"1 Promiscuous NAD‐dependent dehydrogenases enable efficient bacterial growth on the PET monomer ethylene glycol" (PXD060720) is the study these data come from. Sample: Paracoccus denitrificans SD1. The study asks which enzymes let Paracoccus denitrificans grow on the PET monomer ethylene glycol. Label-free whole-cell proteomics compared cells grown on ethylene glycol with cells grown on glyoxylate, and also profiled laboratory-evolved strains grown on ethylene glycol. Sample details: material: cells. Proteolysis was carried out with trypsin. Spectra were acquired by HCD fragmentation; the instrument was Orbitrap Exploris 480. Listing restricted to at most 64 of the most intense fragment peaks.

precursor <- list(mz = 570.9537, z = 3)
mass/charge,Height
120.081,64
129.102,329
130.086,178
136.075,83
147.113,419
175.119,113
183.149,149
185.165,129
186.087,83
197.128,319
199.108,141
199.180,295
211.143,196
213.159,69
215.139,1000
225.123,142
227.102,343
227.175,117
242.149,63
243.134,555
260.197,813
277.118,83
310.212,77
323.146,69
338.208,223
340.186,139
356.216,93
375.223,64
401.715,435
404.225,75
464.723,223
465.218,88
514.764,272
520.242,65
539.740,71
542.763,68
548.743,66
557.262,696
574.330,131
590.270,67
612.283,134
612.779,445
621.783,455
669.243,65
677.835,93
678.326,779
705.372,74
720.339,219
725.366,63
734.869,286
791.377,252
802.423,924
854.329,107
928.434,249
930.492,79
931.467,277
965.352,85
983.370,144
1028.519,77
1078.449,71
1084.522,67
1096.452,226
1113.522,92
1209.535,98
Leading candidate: ELLLQ[Deamidated]GQHASEEDLK, high, 99%
Formula: C73H119N19O28 | Theoretical neutral mass: 1709.8472 Da | Precursor mass error: -4.6 ppm | Bonds covered: 10 of 14 | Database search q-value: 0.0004 | Source protein: Pyruvate dehydrogenase E1 component subunit alpha (pdhA, A1B8W4) | Organism: Paracoccus denitrificans | Observed mass: 1709.839 Da | Order taken from the database: E1-L2, G6-Q7, S10-E12
Labelled peaks:
* 147.11 = y1
* 260.20 = y2
* 375.22 = y3
* 720.34 = y6
* 791.38 = y7
* 928.43 = y8
* 464.72 = y8²⁺
* 1113.52 = y10
* 557.26 = y10²⁺
* 621.78 = y11²⁺
* 678.33 = y12²⁺
* 734.87 = y13²⁺
* 243.13 = b2
* 356.22 = b3
* 129.10 = y1-H2O
* 130.09 = y1-NH3
* 520.24 = y9-NH3²⁺
* 548.74 = y10-NH3²⁺
* 612.78 = y11-H2O²⁺
* 225.12 = b2-H2O
* 338.21 = b3-H2O
* 215.14 = a2
* 186.09 = GQ internal
* 199.18 = LL-CO internal
* 227.18 = LL internal
* 323.15 = GQH internal